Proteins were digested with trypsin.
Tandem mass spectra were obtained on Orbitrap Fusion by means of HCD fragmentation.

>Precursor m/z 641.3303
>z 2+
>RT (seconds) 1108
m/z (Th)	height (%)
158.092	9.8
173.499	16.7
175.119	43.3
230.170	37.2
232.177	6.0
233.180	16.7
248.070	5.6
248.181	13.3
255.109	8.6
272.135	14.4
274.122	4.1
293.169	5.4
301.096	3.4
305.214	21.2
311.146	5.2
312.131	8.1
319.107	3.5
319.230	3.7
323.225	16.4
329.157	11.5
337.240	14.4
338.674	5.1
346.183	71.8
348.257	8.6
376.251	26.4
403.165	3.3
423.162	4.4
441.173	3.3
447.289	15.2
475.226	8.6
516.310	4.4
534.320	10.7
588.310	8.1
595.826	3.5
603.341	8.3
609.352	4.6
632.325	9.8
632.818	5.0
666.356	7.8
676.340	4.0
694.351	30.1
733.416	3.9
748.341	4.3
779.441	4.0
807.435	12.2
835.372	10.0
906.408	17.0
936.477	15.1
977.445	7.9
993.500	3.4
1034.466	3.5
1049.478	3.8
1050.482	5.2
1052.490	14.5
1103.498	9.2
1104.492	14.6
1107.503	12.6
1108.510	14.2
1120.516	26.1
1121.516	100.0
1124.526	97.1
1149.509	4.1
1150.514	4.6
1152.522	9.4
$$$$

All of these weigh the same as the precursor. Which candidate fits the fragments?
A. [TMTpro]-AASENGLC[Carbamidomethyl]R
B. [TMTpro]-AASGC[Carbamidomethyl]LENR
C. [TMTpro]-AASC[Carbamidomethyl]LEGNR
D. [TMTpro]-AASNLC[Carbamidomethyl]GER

Choice C ([TMTpro]-AASC[Carbamidomethyl]LEGNR).

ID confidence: 0.99
Peak labels:
| m/z | ion |
|---|---|
| 175.119 | y1 |
| 346.183 | y3 |
| 475.226 | y4 |
| 588.310 | y5 |
| 748.341 | y6 |
| 835.372 | y7 |
| 906.408 | y8 |
| 376.251 | b1 |
| 447.289 | b2 |
| 534.320 | b3 |
| 694.351 | b4 |
| 807.435 | b5 |
| 936.477 | b6 |
| 993.500 | b7 |
| 158.092 | y1-NH3 |
| 272.135 | y2-NH3 |
| 329.157 | y3-NH3 |
| 516.310 | b3-H2O |
| 676.340 | b4-H2O |
| 348.257 | a1 |
| 666.356 | a4 |
| 779.441 | a5 |
| 632.325 | parent-H2O++ |
| 632.818 | parent-NH3++ |
| 301.096 | ASC[Carbamidomethyl]-H2O internal |
| 319.107 | ASC[Carbamidomethyl] internal |
| 403.165 | C[Carbamidomethyl]LE internal |
| 305.214 | whole tag |